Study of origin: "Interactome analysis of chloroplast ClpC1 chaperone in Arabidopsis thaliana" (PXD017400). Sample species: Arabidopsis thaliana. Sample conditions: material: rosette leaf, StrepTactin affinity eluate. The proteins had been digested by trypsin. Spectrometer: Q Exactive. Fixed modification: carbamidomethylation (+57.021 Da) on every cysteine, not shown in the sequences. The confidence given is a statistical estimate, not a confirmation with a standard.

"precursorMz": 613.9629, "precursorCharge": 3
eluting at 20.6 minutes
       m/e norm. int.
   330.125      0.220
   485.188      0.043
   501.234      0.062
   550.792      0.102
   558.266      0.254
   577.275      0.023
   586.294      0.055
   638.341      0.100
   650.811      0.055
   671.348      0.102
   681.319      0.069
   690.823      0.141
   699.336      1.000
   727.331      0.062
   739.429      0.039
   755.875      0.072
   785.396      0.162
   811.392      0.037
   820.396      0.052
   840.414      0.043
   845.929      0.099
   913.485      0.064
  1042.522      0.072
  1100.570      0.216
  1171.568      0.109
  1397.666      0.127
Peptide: AEEIPEEEKNIGPNDR
How sure: confident, 99%
Also possible: none found
Modifications: none
Elemental formula: C76H122N22O31
Intensity explained: 78%
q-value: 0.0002
Precursor neutral mass: 1838.867 Da
Peak assignments:
330.125: b3
485.188: internal PEEE
501.234: y4
558.266: y5
577.275: y10-H2O 2+
586.294: y10 2+
650.811: y11 2+
671.348: y6
690.823: y12-NH3 2+
699.336: y12 2+
755.875: y13 2+
785.396: y7
811.392: y14-H2O 2+
820.396: y14 2+
913.485: y8
1042.522: y9
1171.568: y10
1397.666: y12